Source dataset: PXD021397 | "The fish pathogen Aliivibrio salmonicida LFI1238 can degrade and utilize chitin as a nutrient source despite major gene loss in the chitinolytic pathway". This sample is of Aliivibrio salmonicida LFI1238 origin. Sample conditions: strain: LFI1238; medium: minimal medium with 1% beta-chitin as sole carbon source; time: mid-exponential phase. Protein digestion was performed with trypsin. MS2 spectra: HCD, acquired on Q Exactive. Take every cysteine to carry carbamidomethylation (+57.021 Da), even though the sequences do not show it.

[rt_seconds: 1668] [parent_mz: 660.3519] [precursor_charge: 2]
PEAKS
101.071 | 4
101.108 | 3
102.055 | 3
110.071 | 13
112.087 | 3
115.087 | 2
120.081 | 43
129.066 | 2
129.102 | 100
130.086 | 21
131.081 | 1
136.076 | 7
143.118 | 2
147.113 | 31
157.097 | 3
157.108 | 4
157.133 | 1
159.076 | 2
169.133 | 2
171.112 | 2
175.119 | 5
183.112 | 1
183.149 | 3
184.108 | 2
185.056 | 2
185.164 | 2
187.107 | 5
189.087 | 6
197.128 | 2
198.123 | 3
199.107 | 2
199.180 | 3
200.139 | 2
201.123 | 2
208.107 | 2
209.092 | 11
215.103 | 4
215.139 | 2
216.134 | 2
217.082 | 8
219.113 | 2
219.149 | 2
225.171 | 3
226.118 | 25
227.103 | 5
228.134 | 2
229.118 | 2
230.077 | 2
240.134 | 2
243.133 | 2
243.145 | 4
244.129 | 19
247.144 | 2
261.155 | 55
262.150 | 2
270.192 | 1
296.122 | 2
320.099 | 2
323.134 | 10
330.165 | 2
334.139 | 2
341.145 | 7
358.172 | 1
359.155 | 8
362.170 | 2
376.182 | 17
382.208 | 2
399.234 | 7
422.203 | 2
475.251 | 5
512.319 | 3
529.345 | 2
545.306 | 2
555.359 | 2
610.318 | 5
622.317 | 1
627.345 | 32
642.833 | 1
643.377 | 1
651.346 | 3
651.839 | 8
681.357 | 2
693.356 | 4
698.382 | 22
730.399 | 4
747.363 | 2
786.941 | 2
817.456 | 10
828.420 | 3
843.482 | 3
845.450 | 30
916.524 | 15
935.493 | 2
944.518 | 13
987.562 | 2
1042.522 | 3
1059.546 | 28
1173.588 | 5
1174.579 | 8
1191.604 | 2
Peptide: RIEIDAFVDNK
P(correct): 99%
Alternative assignments: none found
PTMs: none
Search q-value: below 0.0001
From protein: Acetyltransferase (VSAL_II0846, B6ESB3)
Residues: 118-128
Precursor neutral mass: 1318.689 Da
Fragment assignments: y(1)-H2O = 129.10 | y(2) = 261.16 | immonium F = 120.08 | b(5) = 627.35 | y(1) = 147.11 | b(7) = 845.45 | b(9) = 1059.55 | b(6) = 698.38 | y(1)-NH3 = 130.09 | y(2)-NH3 = 244.13 | y(3) = 376.18 | a(8) = 916.52 | b(8) = 944.52 | a(7) = 817.46 | y(3)-NH3 = 359.16 | precursor-NH3++ = 651.84 | b(3) = 399.23 | y(4) = 475.25 | int VD-CO = 187.11 | b(5)-NH3 = 610.32 | b(10) = 1173.59 | int VD = 215.10 | y(2)-H2O = 243.15 | y(6) = 693.36 | b(9)-NH3 = 1042.52 | immonium E = 102.06 | b(7)-NH3 = 828.42 | b(4) = 512.32 | immonium R-NH3 = 112.09 | precursor-H2O++ = 651.35 | immonium K = 101.11 | int IE-CO = 215.14 | int ID-CO = 201.12 | int IE = 243.13 | int FV = 247.14 | int FV-CO = 219.15 | int AF = 219.11 | b(3)-NH3 = 382.21 | b(6)-NH3 = 681.36 | int FVD = 362.17 | int ID = 229.12 | int DAF = 334.14 | int DN = 230.08 | y(5) = 622.32 | y(3)-H2O = 358.17 | b(2) = 270.19